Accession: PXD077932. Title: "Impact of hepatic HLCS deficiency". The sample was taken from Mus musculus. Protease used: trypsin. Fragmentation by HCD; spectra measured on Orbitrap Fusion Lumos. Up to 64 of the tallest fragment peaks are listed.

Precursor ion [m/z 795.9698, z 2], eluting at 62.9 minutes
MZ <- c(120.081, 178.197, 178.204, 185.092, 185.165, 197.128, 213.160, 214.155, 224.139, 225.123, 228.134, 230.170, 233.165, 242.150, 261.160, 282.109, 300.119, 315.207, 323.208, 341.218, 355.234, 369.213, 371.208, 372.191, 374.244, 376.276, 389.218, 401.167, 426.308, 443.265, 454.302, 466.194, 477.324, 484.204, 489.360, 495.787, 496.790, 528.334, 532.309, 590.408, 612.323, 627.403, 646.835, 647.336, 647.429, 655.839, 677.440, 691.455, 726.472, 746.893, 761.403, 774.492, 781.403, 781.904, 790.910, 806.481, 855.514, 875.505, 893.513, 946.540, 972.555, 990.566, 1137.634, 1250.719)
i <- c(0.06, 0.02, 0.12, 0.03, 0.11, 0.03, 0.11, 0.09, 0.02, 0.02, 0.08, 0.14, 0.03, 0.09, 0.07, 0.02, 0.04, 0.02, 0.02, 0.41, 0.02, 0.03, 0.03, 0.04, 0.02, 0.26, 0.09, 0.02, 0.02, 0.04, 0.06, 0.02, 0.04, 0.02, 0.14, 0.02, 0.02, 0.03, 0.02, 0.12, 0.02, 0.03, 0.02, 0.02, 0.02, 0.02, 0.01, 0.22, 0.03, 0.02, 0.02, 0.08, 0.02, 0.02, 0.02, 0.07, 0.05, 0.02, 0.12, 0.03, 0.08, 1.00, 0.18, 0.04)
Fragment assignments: {"120.081": "Imm-F", "185.092": "internal-PS", "185.165": "a2", "213.160": "b2", "214.155": "internal-QL-CO", "228.134": "internal-VQ", "230.170": "whole tag", "233.165": "internal-LF-CO", "242.150": "internal-QL", "261.160": "internal-LF", "282.109": "internal-PSD-H2O", "300.119": "internal-PSD", "323.208": "b3-H2O", "341.218": "b3", "376.276": "y1", "389.218": "internal-QLF", "401.167": "internal-PSDT", "426.308": "a4", "454.302": "b4", "489.360": "y2", "495.787": "y7^2", "590.408": "y3", "691.455": "y4", "806.481": "y5", "875.505": "y6-H2O", "893.513": "y6", "972.555": "y7-H2O", "990.566": "y7", "1137.634": "y8", "1250.719": "y9"}
Peptide: LVQLFPSDTTLK[+229.1629] 99%
Chemical formula: C71[13C]4H124N15[15N]O21
Intensity explained: 79%
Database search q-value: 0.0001
Source protein: Aspartyl/asparaginyl beta-hydroxylase (Asph, Q8BSY0)
Order taken from the database: L1-V2